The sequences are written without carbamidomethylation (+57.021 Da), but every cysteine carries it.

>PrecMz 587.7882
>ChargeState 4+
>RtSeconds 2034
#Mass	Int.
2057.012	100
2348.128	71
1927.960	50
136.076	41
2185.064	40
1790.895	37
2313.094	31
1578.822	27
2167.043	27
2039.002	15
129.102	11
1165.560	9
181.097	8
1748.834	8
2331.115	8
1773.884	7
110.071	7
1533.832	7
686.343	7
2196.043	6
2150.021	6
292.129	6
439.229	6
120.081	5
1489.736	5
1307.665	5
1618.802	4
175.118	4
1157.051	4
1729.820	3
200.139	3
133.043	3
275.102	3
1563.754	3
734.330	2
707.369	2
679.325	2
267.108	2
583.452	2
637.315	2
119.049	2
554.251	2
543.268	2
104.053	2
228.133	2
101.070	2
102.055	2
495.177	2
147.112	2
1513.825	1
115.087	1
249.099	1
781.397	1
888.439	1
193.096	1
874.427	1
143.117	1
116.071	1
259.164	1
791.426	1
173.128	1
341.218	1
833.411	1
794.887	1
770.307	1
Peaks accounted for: 175.118 y1, 439.229 y3, 554.251 y4, 1578.822 y13, 1790.895 y15, 1927.960 y16, 2057.012 y17, 686.343 y17^3+, 2185.064 y18, 292.129 b2, 770.307 b6, 637.315 b16^3+, 781.397 y13-NH3^2+, 1773.884 y15-NH3, 2039.002 y17-H2O, 2167.043 y18-H2O, 275.102 b2-NH3, 2348.128 p, 249.099 int EH-H2O, 267.108 int EH, 101.070 imm. Q, 102.055 imm. E, 110.071 imm. H, 136.076 imm. Y
Suggested sequence: YQEHPDLARRTAQEVDTYR
Certainty: 90%
Modifications: none
Elemental formula: C100H154N32O34
Calculated monoisotopic mass: 2347.1305 Da
Error: -2.9 ppm
Intensity explained: 74%
Cleavages seen: 8 of 18
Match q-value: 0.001
Order not shown by the fragments: P5-D6, L7-V15, T17-Y18

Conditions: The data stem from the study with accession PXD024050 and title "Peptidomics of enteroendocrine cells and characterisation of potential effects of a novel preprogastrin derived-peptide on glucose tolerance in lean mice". Source species: Mus musculus. The peptides went into the measurement without being digested by a protease. The instrument used was Q Exactive.